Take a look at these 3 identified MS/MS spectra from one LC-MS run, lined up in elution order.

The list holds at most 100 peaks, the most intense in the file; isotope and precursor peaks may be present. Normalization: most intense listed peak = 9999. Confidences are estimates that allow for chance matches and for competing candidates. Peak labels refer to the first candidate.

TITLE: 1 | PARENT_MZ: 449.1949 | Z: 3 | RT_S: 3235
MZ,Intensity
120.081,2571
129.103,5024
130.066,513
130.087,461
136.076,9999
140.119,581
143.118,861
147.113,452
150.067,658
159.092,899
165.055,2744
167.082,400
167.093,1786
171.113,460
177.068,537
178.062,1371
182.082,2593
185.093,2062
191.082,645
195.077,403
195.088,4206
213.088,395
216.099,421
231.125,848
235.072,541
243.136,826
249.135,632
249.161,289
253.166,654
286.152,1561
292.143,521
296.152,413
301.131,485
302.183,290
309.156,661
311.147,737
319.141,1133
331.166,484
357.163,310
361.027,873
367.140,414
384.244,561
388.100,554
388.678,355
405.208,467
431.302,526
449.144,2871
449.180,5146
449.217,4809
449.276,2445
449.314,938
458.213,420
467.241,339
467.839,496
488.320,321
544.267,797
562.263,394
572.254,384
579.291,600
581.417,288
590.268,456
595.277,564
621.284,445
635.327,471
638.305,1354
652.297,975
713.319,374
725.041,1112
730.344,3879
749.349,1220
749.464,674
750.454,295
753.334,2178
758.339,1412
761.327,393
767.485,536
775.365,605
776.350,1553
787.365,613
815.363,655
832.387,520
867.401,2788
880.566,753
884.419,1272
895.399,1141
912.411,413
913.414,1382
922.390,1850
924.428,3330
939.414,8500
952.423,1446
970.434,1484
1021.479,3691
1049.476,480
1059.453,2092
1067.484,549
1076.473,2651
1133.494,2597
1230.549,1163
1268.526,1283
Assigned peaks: Y immonium (136.076) | W immonium (159.092) | y1 (182.082) | a2 (185.093) | b2-H2O (195.077) | b2 (213.088) | PGH internal (292.143) | y2-H2O (301.131) | y4-NH3^2+ (311.147) | y2 (319.141) | WDR internal (458.213) | HWDR internal (595.277) | y4-NH3 (621.284) | y4 (638.305) | PGHWDR internal (749.349) | y5 (753.334) | y6-NH3 (922.390) | y6 (939.414) | y7-NH3 (1059.453) | y7 (1076.473) | y8 (1133.494) | y9 (1230.549)
Interpretation: DPGHWDRYHY [0.99]
Modified residues: none
Elemental formula: C62H76N18O17
Explained intensity: 33%
Stretches of unproven order: R7-Y8

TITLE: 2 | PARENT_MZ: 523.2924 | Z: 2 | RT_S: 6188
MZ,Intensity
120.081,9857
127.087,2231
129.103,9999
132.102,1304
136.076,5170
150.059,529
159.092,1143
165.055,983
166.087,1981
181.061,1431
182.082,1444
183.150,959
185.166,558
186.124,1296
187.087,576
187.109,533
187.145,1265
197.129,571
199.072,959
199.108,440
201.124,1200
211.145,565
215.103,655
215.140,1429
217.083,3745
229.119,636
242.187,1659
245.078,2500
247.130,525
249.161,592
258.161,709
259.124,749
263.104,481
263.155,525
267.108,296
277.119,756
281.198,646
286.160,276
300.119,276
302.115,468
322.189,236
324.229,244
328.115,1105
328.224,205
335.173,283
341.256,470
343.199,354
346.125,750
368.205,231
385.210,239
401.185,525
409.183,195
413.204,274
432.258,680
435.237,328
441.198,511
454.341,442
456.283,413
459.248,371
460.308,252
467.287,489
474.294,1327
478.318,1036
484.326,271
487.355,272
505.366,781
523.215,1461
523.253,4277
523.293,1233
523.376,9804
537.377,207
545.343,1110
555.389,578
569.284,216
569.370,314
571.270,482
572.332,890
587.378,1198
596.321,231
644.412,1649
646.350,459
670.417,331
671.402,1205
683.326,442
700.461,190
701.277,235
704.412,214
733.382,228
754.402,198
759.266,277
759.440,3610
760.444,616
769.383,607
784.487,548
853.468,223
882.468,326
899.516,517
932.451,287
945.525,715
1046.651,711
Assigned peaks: y1 (132.102) | a2 (217.083) | y2-H2O (229.119) | b2 (245.078) | y2 (247.130) | b3-H2O (328.115) | b3 (346.125) | b4-H2O (441.198) | y4-H2O (456.283) | y4 (474.294) | precursor^2+ (523.293) | y5-H2O (569.370) | y5 (587.378) | y6 (700.461) | y7-NH3 (784.487)
Interpretation: DETLLKVDL [0.99]
Modified residues: none
Elemental formula: C46H80N10O17
Explained intensity: 15%
Stretches of unproven order: D1-E2, K6-V7

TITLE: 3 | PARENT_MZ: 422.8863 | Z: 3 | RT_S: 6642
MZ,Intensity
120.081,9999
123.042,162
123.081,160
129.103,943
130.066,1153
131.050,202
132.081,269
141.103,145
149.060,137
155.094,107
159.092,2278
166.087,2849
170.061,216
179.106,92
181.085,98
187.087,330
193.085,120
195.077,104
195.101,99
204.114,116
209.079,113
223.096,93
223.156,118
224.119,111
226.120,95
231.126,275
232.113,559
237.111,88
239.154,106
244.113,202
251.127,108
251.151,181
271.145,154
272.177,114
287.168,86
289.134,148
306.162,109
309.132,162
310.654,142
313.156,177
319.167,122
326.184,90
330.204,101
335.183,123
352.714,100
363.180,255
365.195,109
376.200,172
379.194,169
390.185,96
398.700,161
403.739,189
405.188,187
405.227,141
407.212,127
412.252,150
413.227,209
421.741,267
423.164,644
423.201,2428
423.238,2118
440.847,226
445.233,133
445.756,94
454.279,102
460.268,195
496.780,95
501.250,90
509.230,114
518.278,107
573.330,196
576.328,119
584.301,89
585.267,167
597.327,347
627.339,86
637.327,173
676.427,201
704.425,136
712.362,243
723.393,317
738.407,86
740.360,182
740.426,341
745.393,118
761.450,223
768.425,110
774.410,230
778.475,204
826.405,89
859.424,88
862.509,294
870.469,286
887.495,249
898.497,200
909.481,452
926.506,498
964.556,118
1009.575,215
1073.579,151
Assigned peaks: F immonium (120.081) | W immonium (159.092) | y1 (166.087) | HL-CO internal (223.156) | b2-NH3 (226.120) | b4-NH3^2+ (251.127) | HL internal (251.151) | y2 (313.156) | b5-H2O^2+ (319.167) | b3-CH4SO (326.184) | b6-NH3^2+ (376.200) | b3 (390.185) | b4-CH4SO (454.279) | b4-NH3 (501.250) | b4 (518.278) | HLWF internal (584.301) | b5-H2O (637.327) | b6-CH4SO (704.425) | a6 (740.426) | b6 (768.425)
Interpretation: KNM(+15.99)KHLWFF [0.90]
Modified residues: oxidation on M3
Elemental formula: C62H87N15O12S
Explained intensity: 46%
Stretches of unproven order: K1-M3, H5-L6

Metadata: Species: Homo sapiens. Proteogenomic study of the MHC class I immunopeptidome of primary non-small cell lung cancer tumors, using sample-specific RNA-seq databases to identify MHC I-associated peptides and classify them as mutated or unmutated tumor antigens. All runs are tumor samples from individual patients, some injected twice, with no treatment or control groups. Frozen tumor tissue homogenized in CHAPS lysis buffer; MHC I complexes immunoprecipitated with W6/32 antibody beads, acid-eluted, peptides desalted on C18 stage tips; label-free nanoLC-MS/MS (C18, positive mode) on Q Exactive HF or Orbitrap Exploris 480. Experimental condition: material: lung tumor tissue; clinical group: non-small cell lung carcinoma; extract: MHC class I immunoprecipitation (W6/32), eluted peptides. No digest: the peptides were measured without adding a protease.